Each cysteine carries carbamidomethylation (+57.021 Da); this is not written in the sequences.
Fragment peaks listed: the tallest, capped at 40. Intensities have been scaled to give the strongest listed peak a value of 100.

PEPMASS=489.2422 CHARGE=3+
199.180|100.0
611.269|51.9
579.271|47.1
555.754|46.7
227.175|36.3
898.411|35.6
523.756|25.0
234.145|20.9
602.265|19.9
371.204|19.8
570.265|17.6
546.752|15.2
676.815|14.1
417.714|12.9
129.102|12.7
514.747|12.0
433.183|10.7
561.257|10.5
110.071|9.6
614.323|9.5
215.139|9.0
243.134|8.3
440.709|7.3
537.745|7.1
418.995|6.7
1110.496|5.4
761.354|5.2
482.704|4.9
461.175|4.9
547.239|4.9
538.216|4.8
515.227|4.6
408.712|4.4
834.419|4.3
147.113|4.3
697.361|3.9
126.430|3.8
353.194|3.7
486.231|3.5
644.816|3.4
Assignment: LLEPDHM[Oxidation]KDHSK
Match probability: 99%
Modified residues: oxidation on M7
Elemental formula: C62H100N18O21S
Calculated monoisotopic mass: 1464.7031 Da
Matched intensity: 73%
Backbone bonds with an ion: 10 of 11
From protein: Dihydroneopterin aldolase/epimerase domain-containing protein (SMACR_04808, A0A8S8ZRG6)
Taxon: Sordaria macrospora
Precursor neutral mass: 1464.705 Da
Order not fixed by the main ion series: P4-D5
Matched peaks: 147.113: y1 | 234.145: y2 | 371.204: y3 | 486.231: y4 | 614.323: y5 | 761.354: y6 | 898.411: y7 | 1110.496: y9 | 555.754: y9++ | 676.815: y11++ | 227.175: b2 | 129.102: y1-H2O | 353.194: y3-H2O | 697.361: y6-CH4SO | 834.419: y7-CH4SO | 440.709: y7-H2O++ | 523.756: y9-CH4SO++ | 546.752: y9-H2O++ | 547.239: y9-NH3++ | 611.269: y10-H2O++ | 644.816: y11-CH4SO++ | 199.180: a2 | 215.139: internal LE-CO | 243.134: internal LE | 110.071: imm. H

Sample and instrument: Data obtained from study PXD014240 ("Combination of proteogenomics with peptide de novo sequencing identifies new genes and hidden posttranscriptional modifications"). The origin of the sample is Sordaria macrospora. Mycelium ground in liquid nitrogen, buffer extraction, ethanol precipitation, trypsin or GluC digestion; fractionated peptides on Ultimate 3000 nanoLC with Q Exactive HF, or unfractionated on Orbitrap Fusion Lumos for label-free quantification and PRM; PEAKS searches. Proteolytic enzyme: trypsin.